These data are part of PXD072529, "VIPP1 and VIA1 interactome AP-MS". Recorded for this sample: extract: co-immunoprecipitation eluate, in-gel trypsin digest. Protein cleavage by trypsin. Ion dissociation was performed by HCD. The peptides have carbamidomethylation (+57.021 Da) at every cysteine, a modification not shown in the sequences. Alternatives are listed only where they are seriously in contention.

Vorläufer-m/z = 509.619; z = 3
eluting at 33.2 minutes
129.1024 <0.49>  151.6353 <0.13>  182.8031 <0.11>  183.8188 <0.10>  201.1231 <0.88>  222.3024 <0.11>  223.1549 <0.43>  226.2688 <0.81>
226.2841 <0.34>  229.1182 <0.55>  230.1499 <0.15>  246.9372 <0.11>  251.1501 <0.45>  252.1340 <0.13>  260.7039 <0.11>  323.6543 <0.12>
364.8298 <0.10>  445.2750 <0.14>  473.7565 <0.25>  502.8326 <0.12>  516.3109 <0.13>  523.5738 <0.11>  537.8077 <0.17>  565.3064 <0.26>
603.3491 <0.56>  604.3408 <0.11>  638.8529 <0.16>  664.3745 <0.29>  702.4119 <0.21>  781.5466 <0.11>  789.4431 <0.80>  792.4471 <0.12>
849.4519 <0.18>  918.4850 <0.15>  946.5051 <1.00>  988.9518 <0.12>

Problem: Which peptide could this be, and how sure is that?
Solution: HLTTKPGQVYNLR
Confidence: 0.99

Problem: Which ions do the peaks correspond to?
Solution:
a(2)+: 223.1549
b(2)+: 251.1501
y(8)++: 473.7565
y(9)++: 537.8077
y(4)+: 565.3064
y(11)++: 638.8529
y(5)+: 664.3745
y(7)+: 849.4519
y(8)+: 946.5051

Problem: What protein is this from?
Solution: Bacterial surface antigen (D15) domain-containing protein (CHLRE_09g388097v5, A0A2K3DDY0, Chlamydomonas reinhardtii), residues 250 to 262.

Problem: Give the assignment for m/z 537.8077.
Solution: Ion y(9)++ is the peak at m/z 537.8077: the last 9 residues (KPGQVYNLR), charge 2+.

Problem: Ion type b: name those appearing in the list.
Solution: b2.

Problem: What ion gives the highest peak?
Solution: The ion observed at m/z 946.5051 is y(8)+. It represents the last 8 residues (PGQVYNLR), charge 1+.